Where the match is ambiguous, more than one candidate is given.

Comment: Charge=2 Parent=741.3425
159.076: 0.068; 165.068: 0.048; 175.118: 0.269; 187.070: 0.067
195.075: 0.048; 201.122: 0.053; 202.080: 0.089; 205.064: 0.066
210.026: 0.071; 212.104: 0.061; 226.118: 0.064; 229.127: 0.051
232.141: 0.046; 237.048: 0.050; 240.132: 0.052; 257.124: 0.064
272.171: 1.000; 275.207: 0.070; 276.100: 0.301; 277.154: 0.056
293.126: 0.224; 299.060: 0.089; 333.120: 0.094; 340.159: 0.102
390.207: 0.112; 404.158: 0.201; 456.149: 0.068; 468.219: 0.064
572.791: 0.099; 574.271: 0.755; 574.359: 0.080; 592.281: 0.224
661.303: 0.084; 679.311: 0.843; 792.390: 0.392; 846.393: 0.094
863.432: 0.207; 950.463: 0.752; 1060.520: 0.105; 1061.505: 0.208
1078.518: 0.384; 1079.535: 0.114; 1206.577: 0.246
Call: AGM[+15.9949]QQSAISW[+15.9949]GTGR
ID confidence: highly likely
Elemental formula: C60H96N20O22S
Bonds covered: 10 of 13
Observed mass: 1480.670 Da
Order not shown by the fragments: A1-M3, G11-T12
Peak annotations:
159.076: 0.068 "int SA"; 165.068: 0.048 "unassigned"; 175.118: 0.269 "y1"; 187.070: 0.067 "unassigned"
195.075: 0.048 "unassigned"; 201.122: 0.053 "int IS"; 202.080: 0.089 "unassigned"; 205.064: 0.066 "int GM[+15.9949]"
210.026: 0.071 "unassigned"; 212.104: 0.061 "unassigned"; 226.118: 0.064 "unassigned"; 229.127: 0.051 "int QQ-CO"
232.141: 0.046 "y2"; 237.048: 0.050 "unassigned"; 240.132: 0.052 "unassigned"; 257.124: 0.064 "int QQ"
272.171: 1.000 "unassigned"; 275.207: 0.070 "unassigned"; 276.100: 0.301 "b3"; 277.154: 0.056 "unassigned"
293.126: 0.224 "unassigned"; 299.060: 0.089 "unassigned"; 333.120: 0.094 "int GM[+15.9949]Q"; 340.159: 0.102 "b4-CH4SO"
390.207: 0.112 "y4"; 404.158: 0.201 "b4"; 456.149: 0.068 "unassigned"; 468.219: 0.064 "b5-CH4SO"
572.791: 0.099 "unassigned"; 574.271: 0.755 "y5-H2O"; 574.359: 0.080 "unassigned"; 592.281: 0.224 "y5"
661.303: 0.084 "y6-H2O"; 679.311: 0.843 "y6"; 792.390: 0.392 "y7"; 846.393: 0.094 "unassigned"
863.432: 0.207 "y8"; 950.463: 0.752 "y9"; 1060.520: 0.105 "y10-H2O"; 1061.505: 0.208 "unassigned"
1078.518: 0.384 "y10"; 1079.535: 0.114 "unassigned"; 1206.577: 0.246 "y11"

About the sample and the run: Cleaved with trypsin. These spectra were measured on Q Exactive.